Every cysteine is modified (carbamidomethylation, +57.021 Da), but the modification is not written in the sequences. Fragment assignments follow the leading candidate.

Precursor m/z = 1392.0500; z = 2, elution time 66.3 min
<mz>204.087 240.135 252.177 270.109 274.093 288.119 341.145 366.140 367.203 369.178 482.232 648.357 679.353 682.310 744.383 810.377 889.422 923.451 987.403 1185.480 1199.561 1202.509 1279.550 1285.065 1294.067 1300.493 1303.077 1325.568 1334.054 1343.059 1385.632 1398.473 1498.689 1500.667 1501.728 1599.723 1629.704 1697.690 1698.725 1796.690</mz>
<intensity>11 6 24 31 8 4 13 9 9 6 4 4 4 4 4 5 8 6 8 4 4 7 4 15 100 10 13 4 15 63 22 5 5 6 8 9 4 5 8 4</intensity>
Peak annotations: 1343.059 [p-H3PO4++] | 252.177 [y2+] | 1385.632 [y12+] | 1300.493 [b13-H3PO4+] | 367.203 [y3+] | 987.403 [b10+] | 1698.725 [y15-H3PO4+] | 889.422 [b10-H3PO4+] | 923.451 [y8+] | 1500.667 [y13+] | 810.377 [y7+] | 1398.473 [b13+] | 682.310 [y6+] | 1199.561 [y10+] | 1185.480 [b12-H3PO4+] | 1629.704 [y14+] | 482.232 [y4+] | 1796.690 [y15+] | 648.357 [b7+]
Best hit: GAASQAR(+6.02)GS(+79.97)DS(+79.97)EDGEFEIQAEDDAR(+6.02)
Probability: 85%
Next best: GAAS(+79.97)QAR(+6.02)GSDS(+79.97)EDGEFEIQAEDDAR(+6.02) (prob. 15%)
Modifications: a heavy SILAC label on R7, phosphorylation on S9, phosphorylation on S11 and a heavy SILAC label on R25 | Precursor error: +2.1 ppm | Share of listed intensity explained: 42% | Protein: ATP-dependent RNA helicase DDX54 (DDX54, Q8TDD1) | Protein positions: 31-55 | Species: Homo sapiens | Precursor neutral mass: 2782.085 Da

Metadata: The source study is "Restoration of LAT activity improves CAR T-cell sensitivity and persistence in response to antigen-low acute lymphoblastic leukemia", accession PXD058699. In terms of species, the sample is from Homo sapiens. The sample: strain: Jurkat (CD22BBz CAR clone) co-incubated with NALM6; material: cells; time: 15 min co-incubation; extract: phosphopeptides (TiO2 and Fe-NTA enrichment); fraction: high pH fraction 6. Peptides were generated by digestion with trypsin. Precursors were fragmented using HCD; instrument: Q Exactive HF-X.